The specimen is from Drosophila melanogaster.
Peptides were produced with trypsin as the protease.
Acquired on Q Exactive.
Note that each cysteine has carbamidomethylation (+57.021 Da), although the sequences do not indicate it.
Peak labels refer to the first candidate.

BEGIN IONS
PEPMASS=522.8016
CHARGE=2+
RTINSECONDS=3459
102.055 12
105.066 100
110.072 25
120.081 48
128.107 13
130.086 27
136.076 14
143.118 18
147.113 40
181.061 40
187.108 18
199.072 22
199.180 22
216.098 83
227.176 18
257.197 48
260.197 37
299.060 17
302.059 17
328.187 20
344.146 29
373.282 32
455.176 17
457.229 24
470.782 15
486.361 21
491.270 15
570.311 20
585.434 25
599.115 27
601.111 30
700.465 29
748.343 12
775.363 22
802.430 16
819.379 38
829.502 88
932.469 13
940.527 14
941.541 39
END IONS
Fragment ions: [(147.113, "y1 +K"), (260.197, "y2 +L"), (373.282, "y3 +L"), (486.361, "y4 +L"), (585.434, "y5 +V"), (700.465, "y6 +D"), (829.502, "y7 +E"), (216.098, "b2 +SQ"), (130.086, "y1-NH3"), (940.527, "y8-NH3"), (199.072, "b2-NH3"), (328.187, "int. DVL"), (344.146, "int. EDV"), (457.229, "int. EDVL"), (102.055, "E immonium")]
Assignment: SQEDVLLLK, probability 99%
Elemental formula: C46H81N11O16
Theoretical neutral mass: 1043.5863 Da
Mass error: +2.3 ppm
Explained intensity: 43%
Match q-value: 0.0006
Observed mass: 1043.589 Da